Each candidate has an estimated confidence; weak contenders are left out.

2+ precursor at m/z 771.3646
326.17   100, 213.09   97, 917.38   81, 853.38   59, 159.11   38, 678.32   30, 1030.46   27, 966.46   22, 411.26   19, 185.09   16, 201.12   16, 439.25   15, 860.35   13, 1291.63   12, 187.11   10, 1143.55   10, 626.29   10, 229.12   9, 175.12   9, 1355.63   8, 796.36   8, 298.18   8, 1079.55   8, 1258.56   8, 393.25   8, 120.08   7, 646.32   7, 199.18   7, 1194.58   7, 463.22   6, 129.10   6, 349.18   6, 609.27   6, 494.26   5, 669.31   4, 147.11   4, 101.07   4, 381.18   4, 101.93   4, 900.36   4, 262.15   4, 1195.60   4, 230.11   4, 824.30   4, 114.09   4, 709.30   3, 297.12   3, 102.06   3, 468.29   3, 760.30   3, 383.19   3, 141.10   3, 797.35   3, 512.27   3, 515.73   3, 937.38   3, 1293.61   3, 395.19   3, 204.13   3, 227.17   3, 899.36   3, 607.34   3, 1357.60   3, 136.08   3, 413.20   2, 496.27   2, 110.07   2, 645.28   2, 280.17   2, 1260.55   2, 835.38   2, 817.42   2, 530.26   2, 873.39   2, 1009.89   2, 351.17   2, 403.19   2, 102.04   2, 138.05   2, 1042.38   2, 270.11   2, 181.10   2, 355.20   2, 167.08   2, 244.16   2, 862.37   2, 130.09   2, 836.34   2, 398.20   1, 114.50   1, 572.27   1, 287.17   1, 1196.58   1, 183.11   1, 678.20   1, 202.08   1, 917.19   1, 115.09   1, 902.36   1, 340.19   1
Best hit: SVPDLIGSM(ox)YNSSR (very strong, 99%)
Modified residues: oxidation on M9 | Elemental formula: C64H104N18O24S | Monoisotopic mass: 1540.7192 Da | Mass error: -2.9 ppm | Explained intensity: 62% | Species: Chlorella vulgaris | Residues whose order the peaks leave open: S1-V2, S8-M9
Interpreted peaks: 136.08 immonium Y | 159.11 a2+ | 175.12 y1+ | 187.11 b2+ | 262.15 y2+ | 326.17 internal-PDL | 349.18 y3+ | 381.18 b4-H2O+ | 439.25 internal-PDLI | 463.22 y4+ | 494.26 b5-H2O+ | 496.27 internal-PDLIG | 512.27 b5+ | 515.73 y9++ | 572.27 y10++ | 607.34 b6-H2O+ | 626.29 y5+ | 646.32 y12-CH4SO++ | 669.31 y12-H2O++ | 678.32 y12++ | 796.36 y7-CH4SO+ | 853.38 y8-CH4SO+ | 860.35 y7+ | 899.36 y8-H2O+ | 900.36 y8-NH3+ | 917.38 y8+ | 966.46 y9-CH4SO+ | 1030.46 y9+ | 1079.55 y10-CH4SO+ | 1143.55 y10+ | 1194.58 y11-CH4SO+ | 1258.56 y11+ | 1291.63 y12-CH4SO+ | 1355.63 y12+

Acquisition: This sample is of Chlorella vulgaris origin. Sample details: material: whole cells; treatment: spark discharge; extract: pellet; time: directly processed. For digestion, trypsin was used. Instrument: Q Exactive, HCD.